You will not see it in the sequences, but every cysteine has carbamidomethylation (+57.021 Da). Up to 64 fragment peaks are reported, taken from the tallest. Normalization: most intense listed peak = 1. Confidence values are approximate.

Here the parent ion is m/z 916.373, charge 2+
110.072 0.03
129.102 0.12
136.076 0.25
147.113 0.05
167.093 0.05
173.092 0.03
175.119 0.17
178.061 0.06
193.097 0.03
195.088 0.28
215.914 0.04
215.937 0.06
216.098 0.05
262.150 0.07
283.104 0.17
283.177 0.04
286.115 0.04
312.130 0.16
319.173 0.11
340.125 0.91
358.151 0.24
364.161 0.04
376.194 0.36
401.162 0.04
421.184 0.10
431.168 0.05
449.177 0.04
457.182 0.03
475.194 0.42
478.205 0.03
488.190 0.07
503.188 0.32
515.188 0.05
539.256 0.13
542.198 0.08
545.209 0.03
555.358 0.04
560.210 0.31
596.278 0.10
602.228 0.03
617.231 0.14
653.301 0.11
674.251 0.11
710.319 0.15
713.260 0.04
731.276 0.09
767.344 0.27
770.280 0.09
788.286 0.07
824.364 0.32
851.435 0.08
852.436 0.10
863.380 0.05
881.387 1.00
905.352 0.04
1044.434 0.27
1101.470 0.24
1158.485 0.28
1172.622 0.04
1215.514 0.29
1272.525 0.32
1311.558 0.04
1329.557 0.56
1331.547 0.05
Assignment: [-17.0265]-QGGGGYGGGGGYGGGGGGYGGSR, very high, 99%
Modifications: cyclisation to pyroglutamate on the N-terminus; Molecular formula: C75H102N26O29; Share of listed intensity explained: 76%; Backbone bonds with an ion: 18 of 22; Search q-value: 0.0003; Protein match: RRM domain-containing protein (LOC100842305, I1GPP5); Taxon: Brachypodium distachyon; Observed mass: 1830.731 Da; Order not shown by the fragments: Q1-G4, G11-Y12
Peak annotations:
y1 175.119
y2 262.150
y3 319.173
y4 376.194
y5 539.256
y6 596.278
y7 653.301
y8 710.319
y9 767.344
y10 824.364
y11 881.387
y13 1101.470
y14 1158.485
y15 1215.514
y16 1272.525
y17 1329.557
b4 283.104
b5 340.125
b6 503.188
b7 560.210
b8 617.231
b9 674.251
b10 731.276
y11-H2O 863.380
b7-H2O 542.198
b10-H2O 713.260
b11-H2O 770.280
a5 312.130
a6 475.194
immonium Y 136.076

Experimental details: This sample is of Brachypodium distachyon origin. The study looks for proteins that interact with the Brachypodium distachyon Regulator of Stress and Flowering protein (BdRFS) in healthy leaf tissue. An N-terminally His-SUMO-tagged BdRFS, truncated by its first 45 residues to make it soluble, was used as bait for co-immunoprecipitation, and the eluted proteins were identified by LC-MS/MS. Sample details: material: leaf; health: healthy; extract: co-immunoprecipitation eluate, in-gel trypsin digest. Enzymatic digestion was performed using trypsin. For these measurements the instrument was Q Exactive HF. Fragment m/z values are singly charged equivalents where a charge could be assigned, and as recorded otherwise.